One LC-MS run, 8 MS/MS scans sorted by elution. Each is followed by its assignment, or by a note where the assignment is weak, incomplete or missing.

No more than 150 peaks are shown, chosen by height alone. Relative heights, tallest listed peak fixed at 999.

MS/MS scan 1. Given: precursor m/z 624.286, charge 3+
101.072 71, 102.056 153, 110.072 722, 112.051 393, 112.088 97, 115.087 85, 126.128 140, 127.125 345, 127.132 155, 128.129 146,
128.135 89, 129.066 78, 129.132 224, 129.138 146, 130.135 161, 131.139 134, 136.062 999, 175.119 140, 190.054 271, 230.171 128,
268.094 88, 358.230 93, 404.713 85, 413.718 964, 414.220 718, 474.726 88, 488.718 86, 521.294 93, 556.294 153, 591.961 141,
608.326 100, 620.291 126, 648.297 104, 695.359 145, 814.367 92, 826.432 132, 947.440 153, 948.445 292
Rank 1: (+229.16)-GAYSSHDPQGSRGS(+79.97)R
Certainty: tentative
Close rivals: (+229.16)-GAYSSHDPQGS(+79.97)RGSR (tentative)
Same sequence; the site is what is uncertain.
Organism: Mus musculus
Peak identities (top candidate):
413.718 → y8-H3PO4^2+
110.072 → Imm-H
414.220 → y8-H3PO4^2+ iso1
127.125 → reporter
129.132 → reporter
130.135 → reporter
127.132 → reporter
947.440 → b7
128.129 → reporter
129.138 → reporter
695.359 → b5
175.119 → y1
126.128 → reporter
131.139 → reporter
826.432 → y8-H3PO4
230.171 → cleaved tag
608.326 → b4
112.088 → Imm-R-NH3
358.230 → b2
521.294 → b3
128.135 → reporter
101.072 → Imm-Q

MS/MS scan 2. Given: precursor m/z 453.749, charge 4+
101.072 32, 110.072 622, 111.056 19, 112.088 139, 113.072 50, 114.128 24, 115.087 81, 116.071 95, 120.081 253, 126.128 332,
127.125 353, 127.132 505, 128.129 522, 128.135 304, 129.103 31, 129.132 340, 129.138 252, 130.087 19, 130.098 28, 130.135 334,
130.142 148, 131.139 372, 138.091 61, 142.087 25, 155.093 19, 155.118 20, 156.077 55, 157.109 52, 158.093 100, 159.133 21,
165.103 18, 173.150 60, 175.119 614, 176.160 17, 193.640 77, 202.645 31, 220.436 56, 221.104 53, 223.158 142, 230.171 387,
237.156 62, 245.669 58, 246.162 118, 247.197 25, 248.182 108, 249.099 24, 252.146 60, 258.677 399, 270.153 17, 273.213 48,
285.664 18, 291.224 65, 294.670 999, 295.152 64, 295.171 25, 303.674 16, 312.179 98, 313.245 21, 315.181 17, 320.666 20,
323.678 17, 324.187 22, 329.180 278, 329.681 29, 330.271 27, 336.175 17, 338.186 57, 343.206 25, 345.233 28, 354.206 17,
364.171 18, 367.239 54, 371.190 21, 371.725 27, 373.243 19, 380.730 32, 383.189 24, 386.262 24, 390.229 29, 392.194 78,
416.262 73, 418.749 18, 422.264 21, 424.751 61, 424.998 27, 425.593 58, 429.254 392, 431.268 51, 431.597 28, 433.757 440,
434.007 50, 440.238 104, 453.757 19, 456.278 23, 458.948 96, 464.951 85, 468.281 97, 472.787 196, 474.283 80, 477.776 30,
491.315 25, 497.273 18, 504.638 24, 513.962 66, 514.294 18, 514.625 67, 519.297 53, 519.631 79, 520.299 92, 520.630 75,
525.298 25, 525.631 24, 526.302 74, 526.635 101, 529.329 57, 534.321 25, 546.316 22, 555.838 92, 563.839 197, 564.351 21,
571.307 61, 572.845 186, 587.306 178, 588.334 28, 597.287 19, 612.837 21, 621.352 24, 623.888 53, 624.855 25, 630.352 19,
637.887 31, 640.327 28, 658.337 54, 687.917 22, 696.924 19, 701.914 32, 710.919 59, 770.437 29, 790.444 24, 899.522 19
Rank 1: (+229.16)-RSDS(+79.97)IK(+229.16)FQHR
Certainty: firm
Organism: Mus musculus
Peak identities:
294.670 → b3^2+
110.072 → Imm-H
175.119 → y1
128.129 → reporter
127.132 → reporter
429.254 → parent-H3PO4^4+
230.171 → cleaved tag
131.139 → reporter
127.125 → reporter
129.132 → reporter
130.135 → reporter
126.128 → reporter
128.135 → reporter
329.180 → b4-H3PO4^2+
120.081 → Imm-F
129.138 → reporter
563.839 → y7-H3PO4^2+
472.787 → y5^2+
587.306 → y4
130.142 → reporter
112.088 → Imm-R-NH3
440.238 → y3
158.093 → y1-NH3
312.179 → y2
193.640 → b1^2+
295.152 → y2-NH3
237.156 → b2^2+
571.307 → b3-NH3
529.329 → y6^2+
157.109 → y1-H2O
701.914 → b8-H3PO4^2+
101.072 → Imm-Q
637.887 → b7-H3PO4^2+
770.437 → b5-H3PO4
329.681 → b4-H3PO4^2+ iso1
588.334 → b3
295.171 → b3^2+ iso1
621.352 → y8-H3PO4^2+
456.278 → b2-NH3
564.351 → b6-H3PO4^2+
285.664 → b3-H2O^2+

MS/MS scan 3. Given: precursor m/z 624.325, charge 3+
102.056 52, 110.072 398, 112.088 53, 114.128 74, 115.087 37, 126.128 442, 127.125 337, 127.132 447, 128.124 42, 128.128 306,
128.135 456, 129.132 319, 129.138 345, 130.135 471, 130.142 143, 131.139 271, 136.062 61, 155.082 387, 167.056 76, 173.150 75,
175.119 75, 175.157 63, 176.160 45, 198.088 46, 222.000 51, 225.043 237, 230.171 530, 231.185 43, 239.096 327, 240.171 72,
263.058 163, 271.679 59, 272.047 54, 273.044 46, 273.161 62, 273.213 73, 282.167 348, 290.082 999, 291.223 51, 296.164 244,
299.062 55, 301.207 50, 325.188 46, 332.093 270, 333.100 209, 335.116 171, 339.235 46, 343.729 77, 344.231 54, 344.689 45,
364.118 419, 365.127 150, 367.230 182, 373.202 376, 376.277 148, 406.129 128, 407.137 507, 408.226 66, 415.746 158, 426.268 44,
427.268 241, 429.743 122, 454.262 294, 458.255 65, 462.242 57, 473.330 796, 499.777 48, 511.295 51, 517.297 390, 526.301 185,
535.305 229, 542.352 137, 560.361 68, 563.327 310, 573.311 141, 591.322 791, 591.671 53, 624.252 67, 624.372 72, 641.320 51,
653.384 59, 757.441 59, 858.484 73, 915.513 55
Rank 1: (+229.16)-HSHPGLGTSQS(+79.97)PK(+229.16)
Certainty: fair
Close rivals: (+229.16)-HSHPGLGT(+79.97)SQSPK(+229.16) (speculative); (+229.16)-HSHPGLGTS(+79.97)QSPK(+229.16) (speculative)
Same sequence; the site is what is uncertain.
Organism: Mus musculus
Peak identities (top candidate):
473.330 → y2
591.322 → b3
230.171 → cleaved tag
130.135 → reporter
128.135 → reporter
127.132 → reporter
126.128 → reporter
110.072 → Imm-H
373.202 → b5^2+
129.138 → reporter
127.125 → reporter
129.132 → reporter
563.327 → a3
128.128 → reporter
454.262 → b2
131.139 → reporter
296.164 → b3^2+
367.230 → b1
376.277 → y1
130.142 → reporter
573.311 → b3-H2O
542.352 → y3-H3PO4
429.743 → b6^2+
858.484 → b6
458.255 → b7^2+
757.441 → y5-H3PO4
271.679 → y3-H3PO4^2+
591.671 → parent-H3PO4^3+
499.777 → b8-H2O^2+
339.235 → a1
325.188 → internal PGLG
344.689 → b4^2+
426.268 → a2
128.124 → reporter

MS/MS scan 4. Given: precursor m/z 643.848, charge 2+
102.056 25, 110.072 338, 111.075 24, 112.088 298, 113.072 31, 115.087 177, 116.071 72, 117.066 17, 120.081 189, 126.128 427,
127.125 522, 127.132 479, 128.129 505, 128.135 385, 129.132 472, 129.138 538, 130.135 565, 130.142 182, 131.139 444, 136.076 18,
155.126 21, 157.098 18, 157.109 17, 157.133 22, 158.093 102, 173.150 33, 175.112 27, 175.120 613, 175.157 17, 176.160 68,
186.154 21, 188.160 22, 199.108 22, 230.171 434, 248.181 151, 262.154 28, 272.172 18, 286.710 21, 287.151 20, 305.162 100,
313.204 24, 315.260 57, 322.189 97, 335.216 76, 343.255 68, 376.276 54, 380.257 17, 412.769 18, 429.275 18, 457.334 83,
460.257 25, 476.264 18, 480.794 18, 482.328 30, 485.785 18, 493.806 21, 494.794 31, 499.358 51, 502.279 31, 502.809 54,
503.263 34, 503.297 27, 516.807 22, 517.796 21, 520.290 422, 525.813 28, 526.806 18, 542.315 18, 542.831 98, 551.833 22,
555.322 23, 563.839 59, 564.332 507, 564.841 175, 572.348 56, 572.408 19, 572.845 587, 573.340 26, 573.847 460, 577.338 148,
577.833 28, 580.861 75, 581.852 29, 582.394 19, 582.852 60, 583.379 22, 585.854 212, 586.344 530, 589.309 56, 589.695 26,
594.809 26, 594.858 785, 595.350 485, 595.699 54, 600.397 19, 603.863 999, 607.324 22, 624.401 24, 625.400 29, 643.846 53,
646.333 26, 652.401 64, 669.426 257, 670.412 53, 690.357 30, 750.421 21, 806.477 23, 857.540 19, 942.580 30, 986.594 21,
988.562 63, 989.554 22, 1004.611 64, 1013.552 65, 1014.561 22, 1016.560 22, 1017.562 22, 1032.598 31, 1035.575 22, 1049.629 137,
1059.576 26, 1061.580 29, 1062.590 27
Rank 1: (+229.16)-IRTS(+79.97)PTFR
Certainty: firm
Organism: Mus musculus
Peak identities:
594.858 → parent-H3PO4^2+
175.120 → y1
130.135 → reporter
129.138 → reporter
127.125 → reporter
128.129 → reporter
127.132 → reporter
129.132 → reporter
131.139 → reporter
230.171 → cleaved tag
126.128 → reporter
520.290 → y4
128.135 → reporter
112.088 → Imm-R-NH3
669.426 → b4-H3PO4
120.081 → Imm-F
130.142 → reporter
158.093 → y1-NH3
305.162 → y2-NH3
322.189 → y2
335.216 → b4-H3PO4^2+
343.255 → b1
315.260 → a1
589.309 → y5-H3PO4
643.846 → parent^2+
499.358 → b2
503.263 → y4-NH3
502.279 → y4-H2O
482.328 → b2-NH3
690.357 → y6-H3PO4
583.379 → b3-NH3
572.408 → a3
582.394 → b3-H2O
157.109 → y1-H2O

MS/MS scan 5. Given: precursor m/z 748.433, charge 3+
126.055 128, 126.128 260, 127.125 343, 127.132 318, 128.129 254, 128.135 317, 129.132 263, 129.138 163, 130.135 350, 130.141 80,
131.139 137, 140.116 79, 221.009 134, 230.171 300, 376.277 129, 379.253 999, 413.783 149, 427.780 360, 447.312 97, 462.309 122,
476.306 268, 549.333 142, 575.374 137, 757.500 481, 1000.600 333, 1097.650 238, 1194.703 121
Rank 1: (+229.16)-SK(+229.16)T(+79.97)PPPPPQTVQAK(+229.16)
Certainty: fair
Close rivals: (+229.16)-S(+79.97)K(+229.16)TPPPPPQTVQAK(+229.16) (speculative)
Same sequence; the site is what is uncertain.
Organism: Mus musculus
Peak identities (top candidate):
379.253 → b3-H3PO4^2+
757.500 → b3-H3PO4
427.780 → b4-H3PO4^2+
130.135 → reporter
127.125 → reporter
1000.600 → y7
127.132 → reporter
128.135 → reporter
230.171 → cleaved tag
476.306 → b5-H3PO4^2+
129.132 → reporter
126.128 → reporter
128.129 → reporter
1097.650 → y8
129.138 → reporter
549.333 → y8^2+
575.374 → y3
131.139 → reporter
376.277 → y1
1194.703 → y9
447.312 → y2
130.141 → reporter

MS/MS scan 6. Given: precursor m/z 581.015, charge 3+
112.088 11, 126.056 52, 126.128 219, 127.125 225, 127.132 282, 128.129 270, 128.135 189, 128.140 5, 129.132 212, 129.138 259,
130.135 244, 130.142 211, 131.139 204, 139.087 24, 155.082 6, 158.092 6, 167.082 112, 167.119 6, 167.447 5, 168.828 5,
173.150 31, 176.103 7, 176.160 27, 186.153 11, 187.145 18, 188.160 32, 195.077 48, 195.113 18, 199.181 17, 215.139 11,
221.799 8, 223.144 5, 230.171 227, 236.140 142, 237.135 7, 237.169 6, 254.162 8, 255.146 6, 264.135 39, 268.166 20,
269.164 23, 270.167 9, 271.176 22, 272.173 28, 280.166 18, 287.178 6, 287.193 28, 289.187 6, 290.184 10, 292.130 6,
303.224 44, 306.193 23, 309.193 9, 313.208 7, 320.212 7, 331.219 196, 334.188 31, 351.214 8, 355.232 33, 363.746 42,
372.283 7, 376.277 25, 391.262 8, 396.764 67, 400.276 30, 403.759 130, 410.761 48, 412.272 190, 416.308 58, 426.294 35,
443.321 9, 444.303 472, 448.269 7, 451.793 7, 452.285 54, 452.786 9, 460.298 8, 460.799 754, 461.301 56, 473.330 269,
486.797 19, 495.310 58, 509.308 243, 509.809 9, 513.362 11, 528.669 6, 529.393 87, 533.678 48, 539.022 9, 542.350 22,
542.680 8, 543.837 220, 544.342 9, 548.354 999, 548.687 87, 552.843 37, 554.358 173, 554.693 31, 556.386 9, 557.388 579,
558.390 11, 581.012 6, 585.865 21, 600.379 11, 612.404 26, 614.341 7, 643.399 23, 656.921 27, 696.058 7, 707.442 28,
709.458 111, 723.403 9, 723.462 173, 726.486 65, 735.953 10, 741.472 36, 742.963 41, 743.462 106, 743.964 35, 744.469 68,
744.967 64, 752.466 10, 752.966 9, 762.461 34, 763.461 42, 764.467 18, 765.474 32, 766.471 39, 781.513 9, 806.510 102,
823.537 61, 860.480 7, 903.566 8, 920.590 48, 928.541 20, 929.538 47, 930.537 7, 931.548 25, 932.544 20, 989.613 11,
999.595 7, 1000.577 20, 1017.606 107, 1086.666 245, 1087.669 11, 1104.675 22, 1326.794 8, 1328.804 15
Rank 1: (+229.16)-TLIPS(+79.97)PPPRPK(+229.16)
Certainty: firm
Organism: Mus musculus
Peak identities:
548.354 → parent-H3PO4^3+
460.799 → y6^2+
557.388 → b3
444.303 → b2
127.132 → reporter
128.129 → reporter
473.330 → y2
129.138 → reporter
1086.666 → y8-H3PO4
130.135 → reporter
230.171 → cleaved tag
127.125 → reporter
543.837 → y8-H3PO4^2+
126.128 → reporter
129.132 → reporter
130.142 → reporter
131.139 → reporter
331.219 → b1
412.272 → y5^2+
128.135 → reporter
723.462 → b5-H3PO4
403.759 → y5-NH3^2+
709.458 → y4-NH3
806.510 → y5-NH3
529.393 → a3
548.687 → parent-H3PO4^3+ iso1
726.486 → y4
823.537 → y5
495.310 → y7-H3PO4^2+
416.308 → a2
461.301 → y6^2+ iso1
452.285 → y6-NH3^2+
920.590 → y6
303.224 → a1
363.746 → y4^2+
426.294 → b2-H2O
355.232 → y4-NH3^2+
656.921 → y10-H3PO4^2+
612.404 → y3-NH3
376.277 → y1
585.865 → b9-H3PO4^2+
195.113 → internal PP
1087.669 → y8-H3PO4 iso1
989.613 → y7-H3PO4
600.379 → y9-H3PO4^2+
558.390 → b3 iso1
112.088 → Imm-R-NH3
452.786 → y6-NH3^2+ iso1
544.342 → y8-H3PO4^2+ iso1
351.214 → internal PPR
903.566 → y6-NH3
254.162 → internal PR
448.269 → internal PPPR
237.169 → y2^2+
581.012 → parent^3+
167.119 → internal PP-CO
128.140 → reporter

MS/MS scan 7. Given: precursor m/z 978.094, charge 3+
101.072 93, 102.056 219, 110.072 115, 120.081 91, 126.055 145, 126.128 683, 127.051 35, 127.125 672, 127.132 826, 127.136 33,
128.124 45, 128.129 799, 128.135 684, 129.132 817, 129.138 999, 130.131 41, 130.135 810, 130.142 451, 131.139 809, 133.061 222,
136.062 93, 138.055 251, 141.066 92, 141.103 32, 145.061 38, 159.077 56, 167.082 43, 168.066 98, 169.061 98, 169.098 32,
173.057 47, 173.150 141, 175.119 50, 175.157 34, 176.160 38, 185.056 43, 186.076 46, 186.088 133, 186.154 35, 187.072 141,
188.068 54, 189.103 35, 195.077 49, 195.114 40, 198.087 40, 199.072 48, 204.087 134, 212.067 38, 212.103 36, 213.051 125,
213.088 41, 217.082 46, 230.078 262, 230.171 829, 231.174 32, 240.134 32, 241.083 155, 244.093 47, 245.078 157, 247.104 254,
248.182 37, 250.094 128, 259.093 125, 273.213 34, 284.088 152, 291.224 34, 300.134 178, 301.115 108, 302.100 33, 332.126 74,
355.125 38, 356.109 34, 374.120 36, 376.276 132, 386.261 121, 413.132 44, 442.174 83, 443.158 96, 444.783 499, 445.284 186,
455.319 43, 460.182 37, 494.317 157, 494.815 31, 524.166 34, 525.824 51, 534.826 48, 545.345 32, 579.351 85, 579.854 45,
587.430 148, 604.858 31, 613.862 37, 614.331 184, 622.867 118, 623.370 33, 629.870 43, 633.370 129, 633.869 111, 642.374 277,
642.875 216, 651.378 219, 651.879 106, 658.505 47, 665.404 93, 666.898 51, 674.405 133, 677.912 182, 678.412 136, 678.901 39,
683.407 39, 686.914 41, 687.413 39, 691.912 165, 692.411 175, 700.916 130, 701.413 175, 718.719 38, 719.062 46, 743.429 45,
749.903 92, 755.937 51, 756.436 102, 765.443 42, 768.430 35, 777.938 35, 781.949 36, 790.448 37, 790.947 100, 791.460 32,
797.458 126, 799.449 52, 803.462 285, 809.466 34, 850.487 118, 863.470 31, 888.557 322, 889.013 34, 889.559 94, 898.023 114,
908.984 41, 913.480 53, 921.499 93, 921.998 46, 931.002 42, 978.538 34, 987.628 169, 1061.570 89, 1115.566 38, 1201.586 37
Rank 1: (+229.16)-K(+229.16)VSDVTS(+79.97)SGVQS(+79.97)FDEEEGDANN
Certainty: tentative
Close rivals: (+229.16)-K(+229.16)VSDVT(+79.97)SSGVQS(+79.97)FDEEEGDANN (speculative); (+229.16)-K(+229.16)VSDVTSS(+79.97)GVQS(+79.97)FDEEEGDANN (speculative)
Same sequence; the site is what is uncertain.
Organism: Mus musculus
Peak identities (top candidate):
129.138 → reporter
230.171 → cleaved tag
127.132 → reporter
129.132 → reporter
130.135 → reporter
131.139 → reporter
128.129 → reporter
128.135 → reporter
126.128 → reporter
127.125 → reporter
444.783 → b4^2+
130.142 → reporter
888.557 → b4
230.078 → y2-NH3
247.104 → y2
133.061 → y1
102.056 → Imm-E
651.378 → b9-H3PO4^2+
445.284 → b4^2+ iso1
701.413 → b10-H3PO4^2+ iso1
987.628 → b5
494.317 → b5^2+
284.088 → internal EGD-H2O
587.430 → b1
700.916 → b10-H3PO4^2+
622.867 → b8-H3PO4^2+
301.115 → y3-NH3
651.879 → b9-H3PO4^2+ iso1
889.559 → b4 iso1
101.072 → Imm-Q
749.903 → b10^2+
120.081 → Imm-F
579.351 → b7-H3PO4^2+
244.093 → internal GDA
658.505 → a2
128.124 → reporter
579.854 → b7-H3PO4^2+ iso1
130.131 → reporter
374.120 → internal DEE
356.109 → internal DEE-H2O
302.100 → internal EGD
127.136 → reporter
623.370 → b8-H3PO4^2+ iso1
231.174 → cleaved tag iso1
494.815 → b5^2+ iso1

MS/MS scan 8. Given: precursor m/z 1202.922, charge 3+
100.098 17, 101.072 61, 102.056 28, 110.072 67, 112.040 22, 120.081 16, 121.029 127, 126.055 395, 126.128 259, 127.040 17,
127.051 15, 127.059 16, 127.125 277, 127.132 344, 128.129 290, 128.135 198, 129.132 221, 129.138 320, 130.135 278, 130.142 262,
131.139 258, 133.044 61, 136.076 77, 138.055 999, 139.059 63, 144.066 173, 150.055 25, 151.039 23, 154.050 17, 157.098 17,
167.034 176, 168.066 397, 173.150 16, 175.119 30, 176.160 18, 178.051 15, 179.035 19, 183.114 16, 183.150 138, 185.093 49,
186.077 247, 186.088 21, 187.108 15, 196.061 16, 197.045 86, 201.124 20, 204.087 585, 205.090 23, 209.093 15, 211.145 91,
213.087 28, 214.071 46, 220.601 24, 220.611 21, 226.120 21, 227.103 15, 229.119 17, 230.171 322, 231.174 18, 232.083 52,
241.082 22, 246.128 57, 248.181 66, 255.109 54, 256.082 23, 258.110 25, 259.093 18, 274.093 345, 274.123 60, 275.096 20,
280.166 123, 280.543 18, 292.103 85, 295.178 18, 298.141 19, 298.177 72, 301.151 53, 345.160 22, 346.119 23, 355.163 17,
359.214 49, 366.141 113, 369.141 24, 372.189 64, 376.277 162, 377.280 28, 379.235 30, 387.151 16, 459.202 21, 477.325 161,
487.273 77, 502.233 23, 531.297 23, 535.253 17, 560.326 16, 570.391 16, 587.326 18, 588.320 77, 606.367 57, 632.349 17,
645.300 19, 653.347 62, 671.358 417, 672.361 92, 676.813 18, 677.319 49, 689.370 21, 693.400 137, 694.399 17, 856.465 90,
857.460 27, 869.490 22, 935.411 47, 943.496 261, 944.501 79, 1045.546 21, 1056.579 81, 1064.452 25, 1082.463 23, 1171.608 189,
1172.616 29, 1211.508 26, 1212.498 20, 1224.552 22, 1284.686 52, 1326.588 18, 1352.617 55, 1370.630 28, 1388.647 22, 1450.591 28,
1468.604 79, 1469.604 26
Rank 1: (+229.16)-EQTT(+79.97)PSEEEQPISVNAC(+57.02)LIDISYSETK(+229.16)
Certainty: fair
Close rivals: (+229.16)-EQTTPS(+79.97)EEEQPISVNAC(+57.02)LIDISYSETK(+229.16) (speculative)
Same sequence; the site is what is uncertain.
Organism: Mus musculus
Peak identities (top candidate):
671.358 → b4-H3PO4
127.132 → reporter
230.171 → cleaved tag
129.138 → reporter
128.129 → reporter
130.135 → reporter
127.125 → reporter
130.142 → reporter
943.496 → y6
126.128 → reporter
131.139 → reporter
129.132 → reporter
128.135 → reporter
1171.608 → y8
376.277 → y1
477.325 → y2
693.400 → y4
280.166 → internal PIS-H2O
672.361 → b4-H3PO4 iso1
856.465 → y5
1056.579 → y7
1468.604 → b10
944.501 → y6 iso1
487.273 → b2
588.320 → b3
136.076 → Imm-Y
298.177 → internal PIS
372.189 → internal SVNA
133.044 → Imm-C(cam)
101.072 → Imm-Q
606.367 → y3
301.151 → internal SVN
1284.686 → y9
359.214 → b1
935.411 → b6-H2O
1172.616 → y8 iso1
102.056 → Imm-E
377.280 → y1 iso1
1370.630 → b10-H3PO4
1450.591 → b10-H2O
857.460 → y5 iso1
1469.604 → b10 iso1
1211.508 → b8
1064.452 → b7-H2O
369.141 → internal EEQ-H2O
346.119 → internal NAC(+57.02)
502.233 → internal C(+57.02)LID
1082.463 → b7
345.160 → internal AC(+57.02)L
459.202 → internal NAC(+57.02)L
231.174 → cleaved tag iso1
355.163 → internal EQP
694.399 → y4 iso1
560.326 → a3
387.151 → internal EEQ

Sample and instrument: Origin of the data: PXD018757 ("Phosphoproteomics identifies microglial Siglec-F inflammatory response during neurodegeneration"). The origin of the sample is Mus musculus. Urea lysis, trypsin digestion, TMT 6/10-plex labelling, pTyr IP plus IMAC, pSer/pThr motif IP, high-pH fractionation, Fe-NTA; nanoLC-MS/MS on Q Exactive Plus/HF-X Orbitrap, HCD. Experimental condition: method: TMT labelled, phosphopeptide enrichment, LC-MS/MS. Protease: trypsin. Spectra were acquired by HCD fragmentation.